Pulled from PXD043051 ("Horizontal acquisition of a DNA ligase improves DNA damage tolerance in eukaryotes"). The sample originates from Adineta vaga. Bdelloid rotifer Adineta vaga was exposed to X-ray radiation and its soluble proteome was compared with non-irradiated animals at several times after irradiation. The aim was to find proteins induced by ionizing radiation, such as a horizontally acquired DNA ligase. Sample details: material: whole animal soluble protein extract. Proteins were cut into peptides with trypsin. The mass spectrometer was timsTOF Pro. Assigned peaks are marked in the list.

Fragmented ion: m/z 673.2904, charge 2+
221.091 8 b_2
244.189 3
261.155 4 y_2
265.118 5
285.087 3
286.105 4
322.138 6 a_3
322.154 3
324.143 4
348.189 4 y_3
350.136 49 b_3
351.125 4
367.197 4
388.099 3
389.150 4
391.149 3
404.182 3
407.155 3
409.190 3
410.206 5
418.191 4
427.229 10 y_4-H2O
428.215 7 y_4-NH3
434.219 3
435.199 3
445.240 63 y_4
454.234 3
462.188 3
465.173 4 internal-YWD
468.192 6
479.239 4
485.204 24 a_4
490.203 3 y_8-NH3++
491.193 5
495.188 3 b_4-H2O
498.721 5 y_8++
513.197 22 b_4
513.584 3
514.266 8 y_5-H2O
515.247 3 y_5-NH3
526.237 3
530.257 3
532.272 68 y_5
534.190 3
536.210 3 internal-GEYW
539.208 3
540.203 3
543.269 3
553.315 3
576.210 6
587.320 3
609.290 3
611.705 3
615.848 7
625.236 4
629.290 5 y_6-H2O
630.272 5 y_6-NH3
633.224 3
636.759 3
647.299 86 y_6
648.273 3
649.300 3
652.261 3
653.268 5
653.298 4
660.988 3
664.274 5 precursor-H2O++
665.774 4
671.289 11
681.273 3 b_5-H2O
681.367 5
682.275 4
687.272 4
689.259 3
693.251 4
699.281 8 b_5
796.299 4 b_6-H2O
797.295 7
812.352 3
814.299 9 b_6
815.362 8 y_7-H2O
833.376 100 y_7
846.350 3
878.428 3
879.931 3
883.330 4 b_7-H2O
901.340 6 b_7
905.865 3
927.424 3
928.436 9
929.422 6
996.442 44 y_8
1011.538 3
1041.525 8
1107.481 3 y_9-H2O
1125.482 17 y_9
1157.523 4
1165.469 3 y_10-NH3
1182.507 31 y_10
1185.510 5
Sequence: YGEYWDSPSNK (99%)
Modified residues: none
Formula: C61H80N14O21
Mass error: +3.0 ppm
Explained intensity: 71%
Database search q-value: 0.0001
Neutral mass: 1344.566 Da